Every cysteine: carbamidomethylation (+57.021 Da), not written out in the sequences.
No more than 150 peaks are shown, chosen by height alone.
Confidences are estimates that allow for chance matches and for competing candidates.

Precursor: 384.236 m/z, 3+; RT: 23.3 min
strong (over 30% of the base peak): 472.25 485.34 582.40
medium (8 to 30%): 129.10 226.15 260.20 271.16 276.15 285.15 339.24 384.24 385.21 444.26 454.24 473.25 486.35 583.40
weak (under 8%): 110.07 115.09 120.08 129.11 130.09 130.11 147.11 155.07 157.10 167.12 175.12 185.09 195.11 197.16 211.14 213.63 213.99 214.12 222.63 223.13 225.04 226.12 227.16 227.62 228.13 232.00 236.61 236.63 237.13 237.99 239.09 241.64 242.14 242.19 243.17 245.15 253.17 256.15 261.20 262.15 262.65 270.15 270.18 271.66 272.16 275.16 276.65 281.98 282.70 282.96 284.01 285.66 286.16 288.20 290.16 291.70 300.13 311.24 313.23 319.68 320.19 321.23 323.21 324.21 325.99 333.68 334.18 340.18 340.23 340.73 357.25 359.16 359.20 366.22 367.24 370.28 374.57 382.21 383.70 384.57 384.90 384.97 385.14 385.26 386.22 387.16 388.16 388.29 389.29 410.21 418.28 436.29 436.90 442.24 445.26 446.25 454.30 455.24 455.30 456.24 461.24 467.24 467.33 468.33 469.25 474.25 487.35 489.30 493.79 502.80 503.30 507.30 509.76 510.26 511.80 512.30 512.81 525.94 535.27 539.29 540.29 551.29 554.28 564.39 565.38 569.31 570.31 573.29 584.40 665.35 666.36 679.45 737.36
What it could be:
#1 LRDSPPPKLK - 99%
PTMs: none
Species: Homo sapiens
Neutral mass: 1149.686 Da
Fragment annotation: 147.11 -> y1+ +K, 260.20 -> y2+ +L, 388.29 -> y3+ +K, 485.34 -> y4+ +P, 582.40 -> y5+ +P, 291.70 -> y5++, 679.45 -> y6+ +P, 472.25 -> b4+, 236.63 -> b4++, 569.31 -> b5+ +P, 285.15 -> b5++, 666.36 -> b6+ +P, 333.68 -> b6++, 382.21 -> b7++ +P, 446.25 -> b8++ +K, 502.80 -> b9++ +L, 129.10 -> y1-H2O+, 130.09 -> y1-NH3+, 242.19 -> y2-H2O+, 243.17 -> y2-NH3+, 370.28 -> y3-H2O+, 467.33 -> y4-H2O+, 253.17 -> b2-NH3+, 454.24 -> b4-H2O+, 227.62 -> b4-H2O++, 551.29 -> b5-H2O+, 276.15 -> b5-H2O++, 493.79 -> b9-H2O++, 444.26 -> a4+, 384.24 -> precursor+++, 157.10 -> internal-SP-CO, 167.12 -> internal-PP-CO, 185.09 -> internal-SP, 195.11 -> internal-PP, 226.15 -> internal-PK, 323.21 -> internal-PPK, 339.24 -> internal-PKL, 436.29 -> internal-PPKL, 130.11 -> y1-H2O+ iso1, 227.16 -> internal-PK iso1, 228.13 -> b4-H2O++ iso1, 237.13 -> b4++ iso1, 261.20 -> y2+ iso1, 276.65 -> b5-H2O++ iso1, 285.66 -> b5++ iso1, 286.16 -> b5++ iso2, 324.21 -> internal-PPK iso1, 334.18 -> b6++ iso1, 384.57 -> precursor+++ iso1, 384.90 -> precursor+++ iso2, 389.29 -> y3+ iso1, 445.26 -> a4+ iso1, 473.25 -> b4+ iso1, 474.25 -> b4+ iso2, 486.35 -> y4+ iso1, 487.35 -> y4+ iso2, 570.31 -> b5+ iso1, 583.40 -> y5+ iso1, 584.40 -> y5+ iso2

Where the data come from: Organism of origin: Homo sapiens. Protease used: trypsin. Acquired with HCD fragmentation.